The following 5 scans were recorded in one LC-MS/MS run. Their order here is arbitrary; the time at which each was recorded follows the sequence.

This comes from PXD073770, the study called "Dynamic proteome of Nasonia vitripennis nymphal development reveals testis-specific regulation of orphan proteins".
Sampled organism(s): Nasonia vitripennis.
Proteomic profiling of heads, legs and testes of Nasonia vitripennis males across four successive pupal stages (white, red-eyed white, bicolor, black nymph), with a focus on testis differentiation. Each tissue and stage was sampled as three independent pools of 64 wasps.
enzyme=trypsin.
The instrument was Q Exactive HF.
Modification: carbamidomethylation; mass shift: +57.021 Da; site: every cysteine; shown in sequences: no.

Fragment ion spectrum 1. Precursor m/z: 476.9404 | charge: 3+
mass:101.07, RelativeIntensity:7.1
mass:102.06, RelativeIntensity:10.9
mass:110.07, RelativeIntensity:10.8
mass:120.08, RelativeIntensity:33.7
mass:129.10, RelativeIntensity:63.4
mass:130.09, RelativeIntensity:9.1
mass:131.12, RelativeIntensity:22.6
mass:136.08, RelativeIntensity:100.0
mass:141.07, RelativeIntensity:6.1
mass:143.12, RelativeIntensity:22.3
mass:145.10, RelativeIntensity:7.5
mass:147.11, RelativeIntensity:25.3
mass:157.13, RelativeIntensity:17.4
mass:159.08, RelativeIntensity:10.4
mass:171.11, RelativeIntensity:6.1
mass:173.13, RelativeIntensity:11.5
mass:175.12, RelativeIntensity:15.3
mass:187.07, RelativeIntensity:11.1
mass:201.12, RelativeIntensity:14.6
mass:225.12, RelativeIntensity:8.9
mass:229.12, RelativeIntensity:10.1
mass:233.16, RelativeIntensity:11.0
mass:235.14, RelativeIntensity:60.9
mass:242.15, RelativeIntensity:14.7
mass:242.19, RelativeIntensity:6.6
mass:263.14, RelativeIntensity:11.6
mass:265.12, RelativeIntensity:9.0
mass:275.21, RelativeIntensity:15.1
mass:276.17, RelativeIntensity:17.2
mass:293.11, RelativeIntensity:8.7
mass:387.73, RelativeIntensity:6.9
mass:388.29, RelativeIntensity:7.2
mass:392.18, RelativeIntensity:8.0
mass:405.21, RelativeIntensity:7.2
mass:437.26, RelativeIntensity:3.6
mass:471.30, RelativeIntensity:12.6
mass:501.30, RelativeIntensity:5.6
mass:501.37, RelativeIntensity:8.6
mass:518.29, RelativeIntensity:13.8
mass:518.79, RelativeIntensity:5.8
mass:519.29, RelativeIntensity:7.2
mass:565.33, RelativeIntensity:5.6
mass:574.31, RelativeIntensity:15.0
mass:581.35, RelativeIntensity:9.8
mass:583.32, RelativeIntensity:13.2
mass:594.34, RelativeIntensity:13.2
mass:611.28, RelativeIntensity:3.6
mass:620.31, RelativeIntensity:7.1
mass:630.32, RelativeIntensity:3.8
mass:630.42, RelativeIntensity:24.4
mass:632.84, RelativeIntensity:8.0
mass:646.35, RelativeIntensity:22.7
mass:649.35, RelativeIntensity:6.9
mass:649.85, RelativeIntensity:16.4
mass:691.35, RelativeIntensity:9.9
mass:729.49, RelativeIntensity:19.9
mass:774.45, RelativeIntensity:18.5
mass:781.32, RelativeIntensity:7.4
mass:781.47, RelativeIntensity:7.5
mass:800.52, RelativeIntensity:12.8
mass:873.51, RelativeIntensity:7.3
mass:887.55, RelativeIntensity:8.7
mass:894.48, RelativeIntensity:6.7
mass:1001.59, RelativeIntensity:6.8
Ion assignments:
ion	m/z
Q immonium	101.07
E immonium	102.06
y1-H2O	129.10
y1-NH3	130.09
y1	147.11
b2-NH3	225.12
b2	242.15
y2	275.21
y3	388.29
y9^2+	501.30
y4	501.37
y11^2+	594.34
b6-H2O	611.28
y5	630.42
b12-H2O^2+	632.84
y12-H2O^2+	649.35
y12-NH3^2+	649.85
y6	729.49
y7	800.52
y8	887.55
y9	1001.59
Possible sequences:
1) LQGENSAVELLKK - 99%
tR = 41.6 min

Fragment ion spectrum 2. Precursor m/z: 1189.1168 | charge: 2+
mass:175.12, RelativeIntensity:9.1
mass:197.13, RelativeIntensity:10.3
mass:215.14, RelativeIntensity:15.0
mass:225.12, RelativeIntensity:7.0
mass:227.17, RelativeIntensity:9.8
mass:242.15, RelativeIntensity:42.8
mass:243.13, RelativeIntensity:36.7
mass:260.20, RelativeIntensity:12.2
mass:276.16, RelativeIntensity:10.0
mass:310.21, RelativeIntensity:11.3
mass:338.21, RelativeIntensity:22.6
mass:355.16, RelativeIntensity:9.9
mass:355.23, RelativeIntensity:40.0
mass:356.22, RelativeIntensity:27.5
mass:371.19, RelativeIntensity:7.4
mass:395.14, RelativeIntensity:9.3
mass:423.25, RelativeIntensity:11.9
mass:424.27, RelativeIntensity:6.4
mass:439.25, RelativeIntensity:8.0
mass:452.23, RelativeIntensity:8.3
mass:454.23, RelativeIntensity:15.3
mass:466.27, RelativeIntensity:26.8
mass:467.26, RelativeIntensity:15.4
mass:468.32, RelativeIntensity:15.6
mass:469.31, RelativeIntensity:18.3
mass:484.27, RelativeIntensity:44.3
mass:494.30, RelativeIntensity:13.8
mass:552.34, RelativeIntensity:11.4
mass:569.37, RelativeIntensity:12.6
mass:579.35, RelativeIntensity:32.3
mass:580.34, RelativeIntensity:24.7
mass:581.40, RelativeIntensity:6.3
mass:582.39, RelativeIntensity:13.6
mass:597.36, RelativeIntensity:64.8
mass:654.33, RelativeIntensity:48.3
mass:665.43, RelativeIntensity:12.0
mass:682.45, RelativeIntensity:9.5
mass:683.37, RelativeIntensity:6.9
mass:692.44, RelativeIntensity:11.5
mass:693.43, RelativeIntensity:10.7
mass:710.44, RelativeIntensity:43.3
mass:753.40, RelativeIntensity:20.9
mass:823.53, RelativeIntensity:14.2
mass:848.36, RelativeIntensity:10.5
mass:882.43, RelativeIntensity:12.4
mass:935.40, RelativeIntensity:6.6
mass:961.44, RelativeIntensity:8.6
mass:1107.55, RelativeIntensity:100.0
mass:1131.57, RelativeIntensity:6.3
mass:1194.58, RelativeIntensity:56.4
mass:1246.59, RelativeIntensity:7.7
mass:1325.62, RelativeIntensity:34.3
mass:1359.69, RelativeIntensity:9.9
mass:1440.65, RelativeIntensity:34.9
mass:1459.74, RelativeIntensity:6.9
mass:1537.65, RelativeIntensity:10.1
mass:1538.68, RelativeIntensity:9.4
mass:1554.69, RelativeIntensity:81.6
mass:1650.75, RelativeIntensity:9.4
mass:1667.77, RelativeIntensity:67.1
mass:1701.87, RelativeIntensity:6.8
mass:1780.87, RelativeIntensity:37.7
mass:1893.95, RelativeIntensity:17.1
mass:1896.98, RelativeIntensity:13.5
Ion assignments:
ion	m/z
a2	215.14
b2-H2O	225.12
internal LI	227.17
internal IQ	242.15
b2	243.13
y2	260.20
b3-H2O	338.21
internal PQE	355.16
internal LIQ	355.23
b3	356.22
internal CAY	395.14
internal PQEV	454.23
b4-H2O	466.27
b4-NH3	467.26
internal LIQL	468.32
b4	484.27
y4	494.30
a5	569.37
b5-H2O	579.35
b5-NH3	580.34
b5	597.36
y5	654.33
a6	682.45
b6-H2O	692.44
b6	710.44
y6	753.40
b7	823.53
y7	882.43
y9	1107.55
y10	1194.58
y11	1325.62
y12	1440.65
y13-NH3	1537.65
y13	1554.69
y14-NH3	1650.75
y14	1667.77
y15	1780.87
y16	1893.95
Possible sequences:
1) ELIQLLLNDMSPQEVCAYIK - 99%
tR = 89.5 min

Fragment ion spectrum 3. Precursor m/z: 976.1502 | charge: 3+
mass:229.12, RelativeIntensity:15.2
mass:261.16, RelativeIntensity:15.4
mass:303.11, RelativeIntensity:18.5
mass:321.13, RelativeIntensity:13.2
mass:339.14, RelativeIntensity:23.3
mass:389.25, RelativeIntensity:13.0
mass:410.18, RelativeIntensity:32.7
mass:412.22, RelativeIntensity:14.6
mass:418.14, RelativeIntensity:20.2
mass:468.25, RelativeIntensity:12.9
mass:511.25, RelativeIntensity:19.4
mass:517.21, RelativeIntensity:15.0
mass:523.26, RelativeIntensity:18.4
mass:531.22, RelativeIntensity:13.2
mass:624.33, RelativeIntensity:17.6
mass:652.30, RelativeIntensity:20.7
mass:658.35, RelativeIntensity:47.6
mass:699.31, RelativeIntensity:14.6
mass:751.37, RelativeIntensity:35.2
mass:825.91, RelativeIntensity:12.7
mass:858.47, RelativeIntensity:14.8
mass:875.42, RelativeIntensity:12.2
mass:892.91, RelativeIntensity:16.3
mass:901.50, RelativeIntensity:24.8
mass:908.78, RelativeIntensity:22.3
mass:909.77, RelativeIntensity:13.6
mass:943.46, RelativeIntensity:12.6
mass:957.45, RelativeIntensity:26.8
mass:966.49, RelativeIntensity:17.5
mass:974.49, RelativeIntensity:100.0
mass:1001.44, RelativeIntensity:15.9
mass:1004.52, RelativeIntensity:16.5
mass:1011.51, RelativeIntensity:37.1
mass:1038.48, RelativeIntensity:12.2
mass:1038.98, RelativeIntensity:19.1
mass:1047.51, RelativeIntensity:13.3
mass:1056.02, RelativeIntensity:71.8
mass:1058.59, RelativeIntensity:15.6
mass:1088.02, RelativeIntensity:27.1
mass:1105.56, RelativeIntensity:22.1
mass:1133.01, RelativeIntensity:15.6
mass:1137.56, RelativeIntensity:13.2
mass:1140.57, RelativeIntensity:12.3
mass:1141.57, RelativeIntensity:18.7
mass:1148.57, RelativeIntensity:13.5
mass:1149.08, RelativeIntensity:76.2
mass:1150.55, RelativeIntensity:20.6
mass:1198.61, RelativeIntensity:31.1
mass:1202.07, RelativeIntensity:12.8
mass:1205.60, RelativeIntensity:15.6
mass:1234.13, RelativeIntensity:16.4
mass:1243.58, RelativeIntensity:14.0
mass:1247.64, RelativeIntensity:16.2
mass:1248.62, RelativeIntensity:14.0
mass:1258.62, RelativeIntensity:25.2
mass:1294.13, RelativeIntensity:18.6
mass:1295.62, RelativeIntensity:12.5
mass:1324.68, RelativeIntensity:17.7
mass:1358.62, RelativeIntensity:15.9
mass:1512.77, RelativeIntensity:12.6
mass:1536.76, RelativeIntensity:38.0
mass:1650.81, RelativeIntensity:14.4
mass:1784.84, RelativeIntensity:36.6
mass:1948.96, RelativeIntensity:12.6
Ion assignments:
ion	m/z
b2	229.12
internal ACA	303.11
y3	389.25
internal PSLN	412.22
internal DACA	418.14
b5	531.22
y6	658.35
b7-H2O	699.31
y15^2+	825.91
y8	858.47
y18^2+	974.49
y19-NH3^2+	1047.51
y19^2+	1056.02
y10	1058.59
y20^2+	1105.56
y21-NH3^2+	1140.57
y21^2+	1149.08
y22^2+	1198.61
y23^2+	1234.13
b12-H2O	1258.62
y12	1324.68
y14	1536.76
y15	1650.81
Possible sequences:
1) LDACAVSVYPSLNPDHESLSLPGDTLR - 99%
tR = 79.2 min

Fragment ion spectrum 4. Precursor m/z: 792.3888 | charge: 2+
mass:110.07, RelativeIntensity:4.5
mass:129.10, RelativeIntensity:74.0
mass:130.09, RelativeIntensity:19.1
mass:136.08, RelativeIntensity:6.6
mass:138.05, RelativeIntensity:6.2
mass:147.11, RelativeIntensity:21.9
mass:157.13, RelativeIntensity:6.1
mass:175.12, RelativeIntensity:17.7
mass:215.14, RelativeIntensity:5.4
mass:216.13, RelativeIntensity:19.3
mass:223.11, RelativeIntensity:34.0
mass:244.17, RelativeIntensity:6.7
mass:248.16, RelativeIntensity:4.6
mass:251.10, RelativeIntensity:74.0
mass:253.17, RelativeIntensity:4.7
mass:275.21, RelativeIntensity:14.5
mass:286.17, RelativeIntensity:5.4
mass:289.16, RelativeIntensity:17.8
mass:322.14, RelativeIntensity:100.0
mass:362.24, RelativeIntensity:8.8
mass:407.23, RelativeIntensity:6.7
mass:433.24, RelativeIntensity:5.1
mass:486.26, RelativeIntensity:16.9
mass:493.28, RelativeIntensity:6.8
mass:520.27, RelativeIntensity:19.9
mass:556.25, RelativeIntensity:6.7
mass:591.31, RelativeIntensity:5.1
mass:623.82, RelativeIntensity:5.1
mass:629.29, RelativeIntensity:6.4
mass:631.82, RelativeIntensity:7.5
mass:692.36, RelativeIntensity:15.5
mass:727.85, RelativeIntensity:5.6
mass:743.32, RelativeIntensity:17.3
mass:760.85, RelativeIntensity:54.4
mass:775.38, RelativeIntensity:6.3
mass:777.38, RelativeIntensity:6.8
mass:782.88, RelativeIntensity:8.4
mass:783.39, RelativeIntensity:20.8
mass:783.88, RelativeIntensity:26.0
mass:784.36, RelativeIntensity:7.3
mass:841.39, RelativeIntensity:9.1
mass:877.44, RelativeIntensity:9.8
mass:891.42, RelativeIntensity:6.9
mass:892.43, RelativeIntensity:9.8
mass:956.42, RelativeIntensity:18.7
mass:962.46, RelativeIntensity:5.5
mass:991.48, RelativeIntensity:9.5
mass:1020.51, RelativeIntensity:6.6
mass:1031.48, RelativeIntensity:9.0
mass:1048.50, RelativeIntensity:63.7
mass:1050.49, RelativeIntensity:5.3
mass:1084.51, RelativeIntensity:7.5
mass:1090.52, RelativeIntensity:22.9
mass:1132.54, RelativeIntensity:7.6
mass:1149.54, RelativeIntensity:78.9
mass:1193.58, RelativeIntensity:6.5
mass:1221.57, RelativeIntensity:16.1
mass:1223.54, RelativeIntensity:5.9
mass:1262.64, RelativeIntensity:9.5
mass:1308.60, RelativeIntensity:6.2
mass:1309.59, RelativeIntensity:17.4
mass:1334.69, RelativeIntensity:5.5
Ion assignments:
ion	m/z
y1-H2O	129.10
y1-NH3	130.09
Y immonium	136.08
y1	147.11
internal IT	215.14
a2	223.11
y2	248.16
b2	251.10
internal AIT	286.17
b3	322.14
y4	433.24
y5	520.27
y6	591.31
y13^2+	631.82
y7	692.36
precursor-H2O^2+	783.39
precursor-NH3^2+	783.88
y9	877.44
b9	892.43
y10	991.48
y11-NH3	1031.48
y11	1048.50
y12-NH3	1132.54
y12	1149.54
y13	1262.64
Possible sequences:
1) SYAITGNGQTASNATK - 99%
tR = 25.9 min

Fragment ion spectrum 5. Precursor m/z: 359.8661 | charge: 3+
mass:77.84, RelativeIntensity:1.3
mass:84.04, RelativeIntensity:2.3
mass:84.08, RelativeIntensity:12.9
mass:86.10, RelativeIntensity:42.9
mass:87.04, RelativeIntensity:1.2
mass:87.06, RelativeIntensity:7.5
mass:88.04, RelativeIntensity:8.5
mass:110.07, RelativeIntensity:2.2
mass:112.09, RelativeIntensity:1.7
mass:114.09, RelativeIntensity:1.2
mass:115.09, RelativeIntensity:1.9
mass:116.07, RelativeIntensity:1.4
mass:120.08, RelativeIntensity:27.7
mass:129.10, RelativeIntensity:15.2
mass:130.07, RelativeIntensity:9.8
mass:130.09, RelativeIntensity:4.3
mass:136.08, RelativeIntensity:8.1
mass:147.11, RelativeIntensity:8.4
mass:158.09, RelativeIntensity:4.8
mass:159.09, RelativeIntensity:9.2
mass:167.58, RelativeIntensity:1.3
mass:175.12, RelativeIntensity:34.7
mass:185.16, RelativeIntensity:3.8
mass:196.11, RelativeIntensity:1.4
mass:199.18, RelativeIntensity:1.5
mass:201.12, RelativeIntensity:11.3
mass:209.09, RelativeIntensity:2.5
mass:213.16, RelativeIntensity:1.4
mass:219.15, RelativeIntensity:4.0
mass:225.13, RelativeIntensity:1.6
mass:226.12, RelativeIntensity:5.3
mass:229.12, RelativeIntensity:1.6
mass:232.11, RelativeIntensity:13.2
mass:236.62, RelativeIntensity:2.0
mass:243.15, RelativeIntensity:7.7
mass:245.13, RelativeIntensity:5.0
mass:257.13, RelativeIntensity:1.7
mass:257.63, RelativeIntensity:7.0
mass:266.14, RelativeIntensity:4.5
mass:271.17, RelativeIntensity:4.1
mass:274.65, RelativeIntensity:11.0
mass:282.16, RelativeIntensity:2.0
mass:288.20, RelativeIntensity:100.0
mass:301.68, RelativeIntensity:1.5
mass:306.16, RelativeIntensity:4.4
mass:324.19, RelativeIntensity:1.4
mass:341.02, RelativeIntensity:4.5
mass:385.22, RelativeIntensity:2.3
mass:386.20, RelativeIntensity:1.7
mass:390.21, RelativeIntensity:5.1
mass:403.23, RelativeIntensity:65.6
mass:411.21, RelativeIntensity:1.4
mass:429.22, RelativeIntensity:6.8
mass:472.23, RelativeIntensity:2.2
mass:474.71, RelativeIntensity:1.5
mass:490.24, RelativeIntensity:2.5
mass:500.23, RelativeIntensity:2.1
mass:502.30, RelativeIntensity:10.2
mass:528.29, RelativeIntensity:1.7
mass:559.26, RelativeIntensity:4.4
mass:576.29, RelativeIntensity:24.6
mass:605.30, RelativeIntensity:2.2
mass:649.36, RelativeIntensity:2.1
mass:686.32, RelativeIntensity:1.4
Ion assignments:
ion	m/z
K-NH3 immonium	84.08
L/I immonium	86.10
a1	87.06
D immonium	88.04
R-NH3 immonium	112.09
F immonium	120.08
y1-NH3	158.09
W immonium	159.09
y1	175.12
internal DI-CO	201.12
b2-H2O	225.13
b2-NH3	226.12
internal DI	229.12
b2	243.15
y2-NH3	271.17
y2	288.20
y3-H2O	385.22
y3-NH3	386.20
y3	403.23
b3-H2O	411.21
b3	429.22
y4	502.30
b4-NH3	559.26
b4	576.29
y5	649.36
Possible sequences:
1) NKWFVDIR - 99%
tR = 53.1 min